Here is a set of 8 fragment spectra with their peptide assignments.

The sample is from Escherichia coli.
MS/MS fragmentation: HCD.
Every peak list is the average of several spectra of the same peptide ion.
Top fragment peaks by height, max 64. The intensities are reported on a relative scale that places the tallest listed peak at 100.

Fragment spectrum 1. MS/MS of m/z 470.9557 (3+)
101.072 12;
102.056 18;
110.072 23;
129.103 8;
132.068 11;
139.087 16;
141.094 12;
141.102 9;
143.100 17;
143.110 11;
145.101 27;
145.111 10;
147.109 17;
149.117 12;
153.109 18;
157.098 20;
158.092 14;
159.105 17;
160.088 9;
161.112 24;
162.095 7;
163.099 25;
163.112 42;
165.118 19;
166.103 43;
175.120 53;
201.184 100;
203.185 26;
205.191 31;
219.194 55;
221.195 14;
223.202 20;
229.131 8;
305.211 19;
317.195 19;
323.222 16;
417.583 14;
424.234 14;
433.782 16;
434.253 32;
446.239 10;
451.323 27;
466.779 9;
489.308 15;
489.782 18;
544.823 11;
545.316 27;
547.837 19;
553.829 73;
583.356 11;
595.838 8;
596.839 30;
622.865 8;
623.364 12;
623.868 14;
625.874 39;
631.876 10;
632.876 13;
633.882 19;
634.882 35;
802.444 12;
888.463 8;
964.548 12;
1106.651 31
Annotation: y1 +R (175.120), y3 +AA (317.195), y3++ (159.105), y4 +E (446.239), y5 +V (545.316), y6++ +K(itraq8) (489.308), b1 +(itraq8)-E (434.253), b2++ +K(itraq8) (433.782), b4++ +VE (547.837), b5++ +A (583.356), y1-NH3 (158.092), y2-NH3 (229.131), imm E (102.056), cleaved tag (305.211)
Match: (itraq8)-EK(itraq8)VEAAR [confident]

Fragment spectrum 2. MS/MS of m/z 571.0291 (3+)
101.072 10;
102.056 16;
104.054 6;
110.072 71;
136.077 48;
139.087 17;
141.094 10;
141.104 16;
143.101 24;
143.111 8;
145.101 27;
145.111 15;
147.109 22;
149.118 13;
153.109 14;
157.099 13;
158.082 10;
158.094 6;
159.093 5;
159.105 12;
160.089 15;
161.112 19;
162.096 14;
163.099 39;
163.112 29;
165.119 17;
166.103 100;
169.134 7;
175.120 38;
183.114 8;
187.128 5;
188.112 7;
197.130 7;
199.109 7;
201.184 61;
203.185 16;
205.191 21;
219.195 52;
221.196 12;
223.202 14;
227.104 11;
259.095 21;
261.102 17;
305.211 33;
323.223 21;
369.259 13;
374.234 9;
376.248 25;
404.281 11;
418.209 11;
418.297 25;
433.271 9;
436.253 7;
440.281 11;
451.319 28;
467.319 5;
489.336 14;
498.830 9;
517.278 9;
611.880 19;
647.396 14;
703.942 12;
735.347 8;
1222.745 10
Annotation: y1 +R (175.120), y5++ (498.830), y7 +PE (1222.745), y7++ (611.880), y8++ +A (647.396), b1 +(itraq8)-I (418.297), b2 +A (489.336), y1-NH3 (158.094), imm E (102.056), imm Y (136.077), cleaved tag (305.211)
Match: (itraq8)-IAPELYLK(itraq8)R [confident]

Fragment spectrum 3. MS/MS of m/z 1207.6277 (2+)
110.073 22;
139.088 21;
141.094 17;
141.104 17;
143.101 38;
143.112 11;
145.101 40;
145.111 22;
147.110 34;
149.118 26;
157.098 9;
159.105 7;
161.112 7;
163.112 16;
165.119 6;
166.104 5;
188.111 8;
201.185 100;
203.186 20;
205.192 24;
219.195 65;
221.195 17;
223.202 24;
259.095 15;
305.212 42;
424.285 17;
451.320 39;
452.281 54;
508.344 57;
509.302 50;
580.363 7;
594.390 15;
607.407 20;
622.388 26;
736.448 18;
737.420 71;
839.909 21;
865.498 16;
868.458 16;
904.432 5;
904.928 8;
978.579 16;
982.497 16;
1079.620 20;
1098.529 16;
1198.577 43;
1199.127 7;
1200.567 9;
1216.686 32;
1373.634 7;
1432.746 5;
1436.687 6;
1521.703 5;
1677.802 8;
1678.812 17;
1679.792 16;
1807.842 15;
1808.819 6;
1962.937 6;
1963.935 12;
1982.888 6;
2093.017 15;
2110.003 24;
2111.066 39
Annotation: y1 +K(itraq8) (451.320), y2 +G (508.344), y3 +V (607.407), y4 +E (736.448), y5 +E (865.498), y6 +L (978.579), y7 +T (1079.620), y8 +H (1216.686), y10 +TD (1432.746), b1 +(itraq8)-F (452.281), b2 +G (509.302), b3 +I (622.388), b4 +D (737.420), b5 +M (868.458), b6 +N (982.497), b8 +TD (1198.577), b10 +HT (1436.687), b12 +LE (1678.812), b12++ (839.909), b13 +E (1807.842), b13++ (904.432), b15 +VG (1963.935), a1 (424.285), a3 (594.390), p-NH3++ (1199.127), internal VG (157.098), internal EE (259.095), imm H (110.073), cleaved tag (305.212), b13++ M+1 (904.928), b12 M+1 (1679.792), b13 M+1 (1808.819)
Match: (itraq8)-FGIDMNTDHTLEEVGK(itraq8) [confident]

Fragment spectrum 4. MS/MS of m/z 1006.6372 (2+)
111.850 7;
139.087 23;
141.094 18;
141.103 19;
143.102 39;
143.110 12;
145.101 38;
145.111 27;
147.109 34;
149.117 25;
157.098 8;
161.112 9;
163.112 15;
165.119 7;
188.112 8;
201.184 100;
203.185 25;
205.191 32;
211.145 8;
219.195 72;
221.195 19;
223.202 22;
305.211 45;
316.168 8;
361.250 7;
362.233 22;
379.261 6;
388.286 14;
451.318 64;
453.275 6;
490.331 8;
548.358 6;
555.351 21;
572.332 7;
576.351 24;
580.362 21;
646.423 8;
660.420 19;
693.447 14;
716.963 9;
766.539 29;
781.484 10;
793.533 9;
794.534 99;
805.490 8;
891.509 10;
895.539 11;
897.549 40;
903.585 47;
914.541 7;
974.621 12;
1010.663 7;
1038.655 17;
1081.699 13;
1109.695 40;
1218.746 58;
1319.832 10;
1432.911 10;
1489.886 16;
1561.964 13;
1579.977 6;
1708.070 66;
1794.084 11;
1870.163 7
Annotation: y1 +K(itraq8) (451.318), y2 +E (580.362), y3 +L (693.447), y5 +PL (903.585), y6 +A (974.621), y8 +PF (1218.746), b1 +(itraq8)-G (362.233), b2 +K(itraq8) (794.534), b4 +PF (1038.655), b5 +A (1109.695), b5++ (555.351), b7 +PL (1319.832), b7++ (660.420), b8 +L (1432.911), b8++ (716.963), b9 +E (1561.964), b9++ (781.484), a2 (766.539), a4 (1010.663), a5 (1081.699), internal PFA (316.168), internal PLLE (453.275), cleaved tag (305.211)
Match: (itraq8)-GK(itraq8)PFAPLLEK(itraq8) [confident]

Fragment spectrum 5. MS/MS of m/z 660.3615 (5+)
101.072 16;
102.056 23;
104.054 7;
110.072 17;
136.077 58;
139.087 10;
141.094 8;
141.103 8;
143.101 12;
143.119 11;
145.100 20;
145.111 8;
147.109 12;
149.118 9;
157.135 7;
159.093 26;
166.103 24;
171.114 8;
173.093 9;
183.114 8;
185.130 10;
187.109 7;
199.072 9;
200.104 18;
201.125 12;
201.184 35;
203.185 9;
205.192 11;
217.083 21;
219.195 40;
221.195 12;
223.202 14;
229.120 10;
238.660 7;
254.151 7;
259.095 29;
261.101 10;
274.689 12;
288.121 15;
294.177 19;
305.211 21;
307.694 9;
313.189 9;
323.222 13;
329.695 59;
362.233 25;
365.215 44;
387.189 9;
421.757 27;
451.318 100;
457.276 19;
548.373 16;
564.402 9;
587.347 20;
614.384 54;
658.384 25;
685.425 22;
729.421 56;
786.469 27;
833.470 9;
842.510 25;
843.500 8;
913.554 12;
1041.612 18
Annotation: y1 +K(itraq8) (451.318), y2 +Y (614.384), y2++ (307.694), y3 +A (685.425), y4 +T (786.469), b1 +(itraq8)-G (362.233), b3 +PQ (587.347), b4 +A (658.384), b5 +A (729.421), b6 +L (842.510), b7 +A (913.554), b8 +Q (1041.612), internal SEA (288.121), internal LAQ (313.189), internal VSEA (387.189), imm Q (101.072), imm E (102.056), imm Y (136.077), cleaved tag (305.211), b6 M+1 (843.500)
Match: (itraq8)-GPQAALAQISGLDANSEVVSEAVTAYK(itraq8) [fairly confident]

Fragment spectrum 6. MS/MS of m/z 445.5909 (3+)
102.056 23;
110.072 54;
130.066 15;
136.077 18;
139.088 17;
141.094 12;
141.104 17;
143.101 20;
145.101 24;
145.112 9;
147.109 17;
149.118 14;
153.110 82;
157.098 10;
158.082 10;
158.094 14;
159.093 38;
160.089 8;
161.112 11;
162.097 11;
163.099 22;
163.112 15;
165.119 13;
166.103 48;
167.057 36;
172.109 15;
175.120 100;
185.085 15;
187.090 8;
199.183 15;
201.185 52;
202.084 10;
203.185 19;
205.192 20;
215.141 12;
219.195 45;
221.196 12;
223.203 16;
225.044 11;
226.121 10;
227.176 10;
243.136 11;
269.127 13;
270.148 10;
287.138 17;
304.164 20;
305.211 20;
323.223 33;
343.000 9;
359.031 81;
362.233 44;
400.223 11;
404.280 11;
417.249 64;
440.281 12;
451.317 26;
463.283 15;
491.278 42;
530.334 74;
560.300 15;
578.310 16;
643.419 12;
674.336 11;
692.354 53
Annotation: y1 +R (175.120), y2 +E (304.164), y3 +L (417.249), y4 +L (530.334), y5 +I (643.419), b1 +(itraq8)-G (362.233), b2 +E (491.278), b3 +S (578.310), b4 +N (692.354), y1-NH3 (158.094), y2-NH3 (287.138), y3-NH3 (400.223), b3-H2O (560.300), a2 (463.283), imm E (102.056), cleaved tag (305.211)
Match: (itraq8)-GESNILLER [confident]

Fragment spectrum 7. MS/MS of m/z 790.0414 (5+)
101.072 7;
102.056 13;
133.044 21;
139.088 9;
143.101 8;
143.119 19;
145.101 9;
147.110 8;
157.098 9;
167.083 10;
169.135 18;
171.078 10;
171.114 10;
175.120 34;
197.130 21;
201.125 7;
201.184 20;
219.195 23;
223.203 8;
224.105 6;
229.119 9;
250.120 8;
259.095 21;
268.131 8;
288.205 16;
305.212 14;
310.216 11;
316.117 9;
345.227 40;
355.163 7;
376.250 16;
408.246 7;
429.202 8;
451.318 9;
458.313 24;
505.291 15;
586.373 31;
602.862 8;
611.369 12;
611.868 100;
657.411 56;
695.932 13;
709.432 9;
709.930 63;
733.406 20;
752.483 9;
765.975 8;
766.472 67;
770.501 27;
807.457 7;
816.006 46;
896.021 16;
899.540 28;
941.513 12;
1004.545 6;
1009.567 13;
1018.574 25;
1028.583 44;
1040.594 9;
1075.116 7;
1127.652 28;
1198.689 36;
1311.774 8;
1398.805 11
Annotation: y1 +R (175.120), y2 +I (288.205), y3 +G (345.227), y4 +L (458.313), y5 +Q (586.373), y6 +A (657.411), y7 +L (770.501), y8 +E (899.540), y9 +E (1028.583), y10 +V (1127.652), y11 +A (1198.689), y12 +I (1311.774), y13 +S (1398.805), b1 +(itraq8)-A (376.250), b2 +E (505.291), b4 +LD (733.406), b6++ +GK(itraq8) (611.868), b8++ +PV (709.930), b9++ +I (766.472), b10++ +V (816.006), b11++ +C(cam) (896.021), b14++ +STG (1018.574), b15++ +I (1075.116), b6-H2O++ (602.862), b14-H2O++ (1009.567), internal GI-CO (143.119), internal PV-CO (169.135), internal GI (171.114), internal PV (197.130), internal SI (201.125), internal LD (229.119), internal EE (259.095), internal PVI (310.216), internal AVEE (429.202), imm Q (101.072), imm E (102.056), imm C(cam) (133.044), cleaved tag (305.212)
Match: (itraq8)-AELDGK(itraq8)PVIVC(cam)STGIGGPSTSIAVEELAQLGIR [confident]

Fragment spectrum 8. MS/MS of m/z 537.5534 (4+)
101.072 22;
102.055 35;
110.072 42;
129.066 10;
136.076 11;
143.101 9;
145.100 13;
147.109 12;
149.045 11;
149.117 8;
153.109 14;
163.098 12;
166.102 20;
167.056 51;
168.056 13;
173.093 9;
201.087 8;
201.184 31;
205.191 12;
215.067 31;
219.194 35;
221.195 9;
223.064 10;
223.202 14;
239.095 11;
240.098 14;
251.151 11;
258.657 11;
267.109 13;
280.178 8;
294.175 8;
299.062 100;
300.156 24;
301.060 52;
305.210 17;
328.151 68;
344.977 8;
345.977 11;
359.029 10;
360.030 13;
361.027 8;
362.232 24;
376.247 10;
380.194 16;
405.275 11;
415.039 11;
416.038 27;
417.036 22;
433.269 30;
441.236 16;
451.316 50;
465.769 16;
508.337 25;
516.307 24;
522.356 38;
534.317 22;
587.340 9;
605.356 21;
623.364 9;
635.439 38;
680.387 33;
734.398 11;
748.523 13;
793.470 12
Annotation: y1 +K(itraq8) (451.316), y2 +G (508.337), y3 +N(deam) (623.364), y4 +G (680.387), y5 +L (793.470), y6++ +H (465.769), b1 +(itraq8)-G (362.232), b2 +A (433.269), b3 +T (534.317), b4 +A (605.356), b5 +E (734.398), b3-H2O (516.307), b4-H2O (587.340), a2 (405.275), internal LEH (380.194), imm Q (101.072), imm E (102.055), imm H (110.072), cleaved tag (305.210)
Match: (itraq8)-GATAEQLLEHLGN(deam)GK(itraq8) [confident]